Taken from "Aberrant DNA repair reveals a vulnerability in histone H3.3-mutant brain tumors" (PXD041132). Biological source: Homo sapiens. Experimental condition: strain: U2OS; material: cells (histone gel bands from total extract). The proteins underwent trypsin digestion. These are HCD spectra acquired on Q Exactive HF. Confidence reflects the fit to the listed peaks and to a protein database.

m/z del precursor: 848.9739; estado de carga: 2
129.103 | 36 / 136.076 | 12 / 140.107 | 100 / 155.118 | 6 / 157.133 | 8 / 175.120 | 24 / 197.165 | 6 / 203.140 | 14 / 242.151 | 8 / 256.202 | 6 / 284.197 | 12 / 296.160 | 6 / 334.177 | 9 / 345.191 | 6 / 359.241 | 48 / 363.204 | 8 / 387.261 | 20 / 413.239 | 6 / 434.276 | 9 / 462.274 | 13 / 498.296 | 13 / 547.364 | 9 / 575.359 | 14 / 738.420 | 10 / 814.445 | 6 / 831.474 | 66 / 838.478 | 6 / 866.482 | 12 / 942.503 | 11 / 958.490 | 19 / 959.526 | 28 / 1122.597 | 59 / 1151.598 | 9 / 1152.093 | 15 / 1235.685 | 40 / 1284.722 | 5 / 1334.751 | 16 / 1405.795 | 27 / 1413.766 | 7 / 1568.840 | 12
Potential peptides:
#1 KYAVLYQPLFDK(+56.03)R 0.90
Mods: propionylation on K12 | Chemical formula: C82H125N19O20 | Theoretical neutral mass: 1695.9348 Da | Bonds covered: 9 of 12 | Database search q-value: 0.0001 | Organism: Homo sapiens
Peak labels: 136.076 -> imm Y, 175.120 -> y1, 284.197 -> AVL internal, 334.177 -> YAV internal, 345.191 -> b3-H2O, 359.241 -> y2, 363.204 -> b3, 434.276 -> a4, 462.274 -> b4, 547.364 -> a5, 575.359 -> b5, 738.420 -> b6, 814.445 -> y6-NH3, 831.474 -> y6, 866.482 -> b7, 942.503 -> y7-NH3, 959.526 -> y7, 1122.597 -> y8, 1235.685 -> y9, 1334.751 -> y10, 1405.795 -> y11, 1568.840 -> y12